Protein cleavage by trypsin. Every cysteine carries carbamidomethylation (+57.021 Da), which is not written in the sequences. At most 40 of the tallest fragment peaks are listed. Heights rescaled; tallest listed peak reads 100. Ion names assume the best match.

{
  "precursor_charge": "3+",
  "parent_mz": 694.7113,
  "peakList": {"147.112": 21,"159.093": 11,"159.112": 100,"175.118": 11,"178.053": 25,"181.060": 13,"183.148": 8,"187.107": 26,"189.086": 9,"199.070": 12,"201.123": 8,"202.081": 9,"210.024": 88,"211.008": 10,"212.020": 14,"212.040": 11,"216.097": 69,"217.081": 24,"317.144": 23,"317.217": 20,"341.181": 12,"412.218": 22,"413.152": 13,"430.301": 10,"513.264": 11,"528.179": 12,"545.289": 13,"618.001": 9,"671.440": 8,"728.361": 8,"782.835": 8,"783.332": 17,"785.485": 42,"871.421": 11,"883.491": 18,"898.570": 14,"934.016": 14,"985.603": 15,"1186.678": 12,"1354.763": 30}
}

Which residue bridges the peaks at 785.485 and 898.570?
Measured gap 113.085 versus residue mass 113.084: a match to leucine or isoleucine (L/I).

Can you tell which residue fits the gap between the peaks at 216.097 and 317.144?
gap=101.047; residue=threonine (T); residue mass=101.048

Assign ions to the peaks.
mz,ion
147.112,y1 +K
317.217,y3 +GI
159.112,y3++
430.301,y4 +L
671.440,y6 +QL
785.485,y7 +N
898.570,y8 +I
985.603,y9 +S
1186.678,y12 +GGS
1354.763,y14 +PA
883.491,y18++
934.016,y19++ +T
216.097,b2 +SQ
317.144,b3 +T
728.361,b7
199.070,b2-NH3
201.123,internal SI
202.081,internal GGS
341.181,internal PDK
412.218,internal PDKA

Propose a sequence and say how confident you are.
1) SQTPDKAPAGGSSINQLLGIK [99%]